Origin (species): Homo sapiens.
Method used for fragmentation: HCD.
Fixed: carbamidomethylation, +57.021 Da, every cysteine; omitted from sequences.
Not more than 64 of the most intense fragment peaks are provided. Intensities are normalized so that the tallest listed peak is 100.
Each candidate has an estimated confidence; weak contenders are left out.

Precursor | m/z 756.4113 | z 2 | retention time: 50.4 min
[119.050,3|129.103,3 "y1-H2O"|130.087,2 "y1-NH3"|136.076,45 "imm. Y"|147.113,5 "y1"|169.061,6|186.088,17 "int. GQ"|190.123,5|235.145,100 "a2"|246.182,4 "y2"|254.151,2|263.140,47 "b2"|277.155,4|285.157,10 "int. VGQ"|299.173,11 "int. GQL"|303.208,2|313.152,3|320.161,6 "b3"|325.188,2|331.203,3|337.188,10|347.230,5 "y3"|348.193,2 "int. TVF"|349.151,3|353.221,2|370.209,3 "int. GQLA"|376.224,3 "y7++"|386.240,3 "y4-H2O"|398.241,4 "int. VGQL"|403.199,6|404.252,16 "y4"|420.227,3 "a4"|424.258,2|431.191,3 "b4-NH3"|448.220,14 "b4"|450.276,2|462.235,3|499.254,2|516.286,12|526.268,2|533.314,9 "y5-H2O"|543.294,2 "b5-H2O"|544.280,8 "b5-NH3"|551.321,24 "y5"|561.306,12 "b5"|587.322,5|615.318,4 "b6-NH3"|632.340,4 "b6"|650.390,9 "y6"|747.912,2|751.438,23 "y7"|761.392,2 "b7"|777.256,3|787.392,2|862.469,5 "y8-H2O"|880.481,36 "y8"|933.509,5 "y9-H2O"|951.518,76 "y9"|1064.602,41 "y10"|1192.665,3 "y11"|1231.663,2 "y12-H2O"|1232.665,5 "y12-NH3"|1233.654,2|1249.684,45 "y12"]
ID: YVGQLAETVFGTVK
Confidence: firm, 99%
PTMs: none | Formula: C70H110N16O21 | Theoretical neutral mass: 1510.8031 Da | Matched intensity: 88% | Bonds covered: 12 of 13 | Protein: Phosphatidate phosphatase LPIN3 (LPIN3, Q9BQK8) | Neutral mass: 1510.808 Da | Residues the ladder does not order: Y1-V2